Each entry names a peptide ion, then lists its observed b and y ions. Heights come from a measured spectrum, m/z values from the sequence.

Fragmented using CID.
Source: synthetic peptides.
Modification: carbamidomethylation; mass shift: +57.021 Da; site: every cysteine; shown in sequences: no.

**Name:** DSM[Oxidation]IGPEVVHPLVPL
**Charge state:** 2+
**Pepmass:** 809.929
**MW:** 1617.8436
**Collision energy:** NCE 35
229.155 : 10 (y2)
328.223 : 2 (y3)
350.102 : 12 (b3)
437.281 : 1 (y8²⁺)
441.307 : 1 (y4)
463.186 : 7 (b4)
520.207 : 10 (b5)
538.360 : 5 (y5)
541.253 : 1 (b10²⁺)
550.329 : 1 (y10²⁺)
578.840 : 1 (y11²⁺)
617.260 : 1 (b6)
635.382 : 1 (y12²⁺)
646.321 : 6 (b12²⁺)
675.419 : 19 (y6)
695.855 : 29 (b13²⁺)
708.900 : 4 (y13²⁺)
744.382 : 16 (b14²⁺)
746.303 : 6 (b7)
752.416 : 11 (y14²⁺)
774.487 : 11 (y7)
845.371 : 6 (b8)
873.556 : 10 (y8)
944.439 : 15 (b9)
1002.598 : 1 (y9)
1081.498 : 6 (b10)
1099.651 : 30 (y10)
1156.672 : 38 (y11)
1178.551 : 1 (b11)
1269.757 : 7 (y12)
1291.635 : 4 (b12)
1390.703 : 100 (b13)
1416.792 : 1 (y13)
1503.824 : 1 (y14)

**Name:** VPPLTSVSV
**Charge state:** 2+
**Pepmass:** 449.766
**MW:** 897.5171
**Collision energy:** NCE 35
197.128 : 4 (b2)
205.118 : 53 (y2)
294.181 : 2 (b3)
304.187 : 7 (y3)
391.219 : 100 (y4)
407.265 : 30 (b4)
492.266 : 26 (y5)
508.313 : 32 (b5)
595.345 : 9 (b6)
605.350 : 2 (y6)
694.413 : 99 (b7)
702.403 : 3 (y7)
781.445 : 72 (b8)
799.456 : 2 (y8)

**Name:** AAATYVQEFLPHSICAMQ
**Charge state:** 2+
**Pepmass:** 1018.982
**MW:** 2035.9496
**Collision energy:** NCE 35
315.166 : 1 (b4)
349.154 : 1 (y3)
478.230 : 2 (b5)
509.185 : 5 (y4)
528.752 : 1 (y9²⁺)
577.298 : 3 (b6)
602.286 : 1 (y10²⁺)
622.269 : 2 (y5)
705.357 : 3 (b7)
708.351 : 1 (b13²⁺)
709.301 : 1 (y6)
730.837 : 1 (y12²⁺)
764.893 : 1 (b14²⁺)
780.371 : 1 (y13²⁺)
834.399 : 8 (b8)
844.909 : 6 (b15²⁺)
846.360 : 8 (y7)
861.903 : 6 (y14²⁺)
880.427 : 23 (b16²⁺)
912.426 : 3 (y15²⁺)
943.412 : 100 (y8)
945.948 : 23 (b17²⁺)
947.945 : 3 (y16²⁺)
981.468 : 17 (b9)
983.464 : 4 (y17²⁺)
1056.496 : 20 (y9)
1094.552 : 48 (b10)
1191.604 : 2 (b11)
1203.565 : 13 (y10)
1328.663 : 2 (b12)
1332.608 : 15 (y11)
1415.695 : 2 (b13)
1460.666 : 10 (y12)
1528.779 : 20 (b14)
1559.734 : 5 (y13)
1688.810 : 4 (b15)
1722.798 : 2 (y14)
1759.847 : 6 (b16)
1823.845 : 1 (y15)
1890.888 : 3 (b17)